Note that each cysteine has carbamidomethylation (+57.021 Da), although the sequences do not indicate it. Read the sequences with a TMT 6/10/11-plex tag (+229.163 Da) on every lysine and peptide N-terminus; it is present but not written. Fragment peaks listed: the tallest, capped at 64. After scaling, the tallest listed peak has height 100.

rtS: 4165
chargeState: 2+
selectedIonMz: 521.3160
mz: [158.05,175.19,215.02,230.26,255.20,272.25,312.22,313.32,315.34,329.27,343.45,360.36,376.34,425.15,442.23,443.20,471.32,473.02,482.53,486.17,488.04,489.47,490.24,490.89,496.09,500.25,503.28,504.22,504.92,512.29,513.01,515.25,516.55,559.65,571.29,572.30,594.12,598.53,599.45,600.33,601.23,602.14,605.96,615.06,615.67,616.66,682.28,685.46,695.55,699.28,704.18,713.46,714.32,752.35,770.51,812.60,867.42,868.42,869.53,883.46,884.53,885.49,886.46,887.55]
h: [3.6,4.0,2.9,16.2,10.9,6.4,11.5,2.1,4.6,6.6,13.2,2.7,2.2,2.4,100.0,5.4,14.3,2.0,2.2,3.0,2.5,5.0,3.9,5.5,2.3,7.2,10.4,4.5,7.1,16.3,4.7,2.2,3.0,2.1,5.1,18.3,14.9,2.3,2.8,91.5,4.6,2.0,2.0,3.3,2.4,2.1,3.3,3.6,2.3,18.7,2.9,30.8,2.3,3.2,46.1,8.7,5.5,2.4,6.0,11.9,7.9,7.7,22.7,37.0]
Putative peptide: LQELGPR (very strong, 99%)
Mods: only the fixed ones; Error: -0.7 ppm; Intensity explained: 62%; Backbone bonds with an ion: 6 of 6; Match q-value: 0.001; Protein's organism: Paratrimastix pyriformis; Neutral mass: 1040.617 Da
Peak annotations: 175.19 (y1) | 272.25 (y2) | 329.27 (y3) | 442.23 (y4) | 571.29 (y5) | 699.28 (y6) | 343.45 (b1) | 471.32 (b2) | 600.33 (b3) | 713.46 (b4) | 770.51 (b5) | 867.42 (b6) | 255.20 (y2-NH3) | 312.22 (y3-NH3) | 695.55 (b4-H2O) | 315.34 (a1) | 572.30 (a3) | 512.29 (precursor-H2O++) | 601.23 (b3 isotope) | 714.32 (b4 isotope) | 868.42 (b6 isotope)

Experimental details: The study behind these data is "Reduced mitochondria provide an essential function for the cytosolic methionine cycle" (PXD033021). Sampled organism(s): Paratrimastix pyriformis. Sample details: material: cells; tmt channels: differential centrifugation subcellular fractions (LOPIT). The protein sample was treated with trypsin for digestion. Data were collected with CID fragmentation on Orbitrap Fusion. MS2 resolution: low (0.5 m/z tolerance).